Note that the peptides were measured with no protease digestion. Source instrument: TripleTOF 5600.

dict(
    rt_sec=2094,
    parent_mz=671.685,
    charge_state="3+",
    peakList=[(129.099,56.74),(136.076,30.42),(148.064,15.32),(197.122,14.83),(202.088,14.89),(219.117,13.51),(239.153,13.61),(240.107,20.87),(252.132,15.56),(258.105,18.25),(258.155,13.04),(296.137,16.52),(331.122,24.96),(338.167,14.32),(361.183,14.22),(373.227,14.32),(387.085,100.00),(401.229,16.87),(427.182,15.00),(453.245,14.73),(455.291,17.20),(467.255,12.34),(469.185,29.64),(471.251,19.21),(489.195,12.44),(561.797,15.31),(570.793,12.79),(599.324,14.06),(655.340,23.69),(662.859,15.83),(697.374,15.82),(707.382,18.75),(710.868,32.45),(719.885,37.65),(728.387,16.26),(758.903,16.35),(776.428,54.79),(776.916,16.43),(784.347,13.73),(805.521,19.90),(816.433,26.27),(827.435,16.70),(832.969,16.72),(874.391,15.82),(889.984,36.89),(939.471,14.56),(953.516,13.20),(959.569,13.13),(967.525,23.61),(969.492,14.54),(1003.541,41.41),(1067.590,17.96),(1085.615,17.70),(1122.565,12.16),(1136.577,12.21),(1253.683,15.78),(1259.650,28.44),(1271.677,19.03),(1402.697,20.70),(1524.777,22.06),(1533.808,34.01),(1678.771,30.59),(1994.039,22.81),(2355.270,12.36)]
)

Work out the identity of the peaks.
776.43 b14++
1003.54 b9+
719.89 b13++
889.98 b16++
1533.81 b14-H2O+
710.87 b13-H2O++
331.12 y3-H2O+
240.11 b2-H2O+
258.11 b2+
832.97 b15++
827.44 b7-H2O+
296.14 internal ASH
728.39 b6-H2O+
662.86 b12++
1253.68 b11+
148.06 y1+
561.80 b10-H2O++
599.32 b5+
570.79 b10++
467.26 b4-H2O+
1122.57 b10-H2O+

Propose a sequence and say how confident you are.
EQVKNFVASHIANILNSE, 99%